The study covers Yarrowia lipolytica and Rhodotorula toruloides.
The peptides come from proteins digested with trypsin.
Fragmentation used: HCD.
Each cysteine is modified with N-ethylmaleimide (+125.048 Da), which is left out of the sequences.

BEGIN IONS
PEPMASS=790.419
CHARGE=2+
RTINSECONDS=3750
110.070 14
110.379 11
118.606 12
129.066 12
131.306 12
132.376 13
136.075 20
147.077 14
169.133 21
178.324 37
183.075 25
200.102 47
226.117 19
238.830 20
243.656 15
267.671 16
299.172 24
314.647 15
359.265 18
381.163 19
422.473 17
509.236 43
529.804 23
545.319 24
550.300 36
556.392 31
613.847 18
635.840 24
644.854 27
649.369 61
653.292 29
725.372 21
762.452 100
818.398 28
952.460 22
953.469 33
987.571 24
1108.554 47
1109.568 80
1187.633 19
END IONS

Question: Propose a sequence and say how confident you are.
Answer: VDVHVVIPQAETVSS 99%

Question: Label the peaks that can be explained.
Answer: 110.070 = immonium H, 529.804 = b10 2+, 550.300 = b5, 635.840 = b12-H2O 2+, 644.854 = b12 2+, 649.369 = b6, 762.452 = b7, 818.398 = y8, 987.571 = b9, 1187.633 = b11

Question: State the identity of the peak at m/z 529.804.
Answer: For m/z 529.804, the assignment is b10 2+: the first 10 residues (VDVHVVIPQA), charge 2+.

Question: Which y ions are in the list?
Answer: y8.

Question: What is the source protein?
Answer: Proteophosphoglycan 5 (AAT19DRAFT_15397, A0A2T0A750, Rhodotorula toruloides), residues 260 to 274; it is shared, with other genes numbering 1.